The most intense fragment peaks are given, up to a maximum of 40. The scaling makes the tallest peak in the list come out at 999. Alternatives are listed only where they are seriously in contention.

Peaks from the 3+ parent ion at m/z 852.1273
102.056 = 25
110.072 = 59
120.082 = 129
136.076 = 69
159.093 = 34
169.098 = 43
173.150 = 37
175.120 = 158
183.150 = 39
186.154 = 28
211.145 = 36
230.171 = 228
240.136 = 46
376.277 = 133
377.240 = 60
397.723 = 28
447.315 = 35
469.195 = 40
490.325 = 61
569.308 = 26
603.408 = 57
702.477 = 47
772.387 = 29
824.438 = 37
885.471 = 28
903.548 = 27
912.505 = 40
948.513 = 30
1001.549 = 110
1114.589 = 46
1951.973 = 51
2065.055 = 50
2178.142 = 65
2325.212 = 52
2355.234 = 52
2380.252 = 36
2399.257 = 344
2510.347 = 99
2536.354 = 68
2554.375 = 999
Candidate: [TMT6plex]-FLIVSNLATETPQSIITGNER + a sodium ion in place of a proton (+21.982 Da) (site open)
Reliability: low
Alternatives: none
Measured neutral mass: 2553.360 Da
Annotation: 175.120: y1, 1114.589: y10, 1951.973: y18, 2065.055: y19, 2178.142: y20, 377.240: b1, 490.325: b2, 603.408: b3, 702.477: b4, 903.548: b6, 2380.252: b20, 2554.375: precursor, 102.056: imm E, 120.082: imm F, 230.171: tag ion

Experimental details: The biological source of the sample is Cupriavidus necator H16. Conditions of this sample: strain: H16; material: cells. Proteins were digested with trypsin. Source instrument: Q Exactive. Fragment peaks have been charge-reduced to 1+ wherever their charge could be determined.